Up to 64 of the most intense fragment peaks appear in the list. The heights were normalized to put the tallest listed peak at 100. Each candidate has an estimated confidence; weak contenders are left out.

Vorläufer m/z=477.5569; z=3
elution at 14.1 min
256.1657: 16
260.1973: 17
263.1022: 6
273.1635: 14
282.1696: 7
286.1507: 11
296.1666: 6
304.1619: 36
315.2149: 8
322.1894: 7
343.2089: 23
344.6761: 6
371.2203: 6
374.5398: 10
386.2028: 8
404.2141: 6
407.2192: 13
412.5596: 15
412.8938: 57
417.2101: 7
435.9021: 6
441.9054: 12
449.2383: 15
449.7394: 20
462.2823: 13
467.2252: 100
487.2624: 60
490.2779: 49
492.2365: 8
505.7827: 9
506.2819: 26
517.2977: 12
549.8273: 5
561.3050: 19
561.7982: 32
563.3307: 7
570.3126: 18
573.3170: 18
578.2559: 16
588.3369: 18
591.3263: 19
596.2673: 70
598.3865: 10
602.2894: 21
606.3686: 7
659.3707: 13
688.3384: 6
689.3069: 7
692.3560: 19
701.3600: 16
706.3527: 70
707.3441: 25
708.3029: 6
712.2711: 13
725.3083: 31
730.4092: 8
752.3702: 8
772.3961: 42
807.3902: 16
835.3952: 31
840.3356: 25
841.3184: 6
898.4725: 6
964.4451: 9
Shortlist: {"SRVFTDEEYER": "99%"}
Modifications: none
Molecular formula: C61H91N17O23
Monoisotopic mass: 1429.6474 Da
Matched intensity: 45%
Protein: UDP-glucose 4-epimerase (MXAN_5039, Q1D2C9)
Location: 122-132
Stretches of unproven order: S1-V3, E10-R11
Peaks accounted for: 304.16 = y2+, 467.23 = y3+, 596.27 = y4+, 725.31 = y5+, 840.34 = y6+, 343.21 = b3+, 490.28 = b4+, 591.33 = b5+, 296.17 = b5++, 706.35 = b6+, 835.40 = b7+, 964.45 = b8+, 286.15 = y2-H2O+, 578.26 = y4-H2O+, 573.32 = b5-H2O+, 688.34 = b6-H2O+, 344.68 = b6-H2O++, 315.21 = a3+, 462.28 = a4+, 563.33 = a5+
Probable second peptide in the scan: EKQLAEAAAIQEK [z=3] - 386.20 = b3+, 404.21 = y3+, 517.30 = y4+, 588.34 = y5+, 659.37 = y6+, 730.41 = y7+

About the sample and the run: This one is from Myxococcus xanthus DK 1622. Sample conditions: strain: DK1622 background; material: cells. For digestion, trypsin was used. The instrument in this experiment was Orbitrap Exploris 480; ions were fragmented by HCD.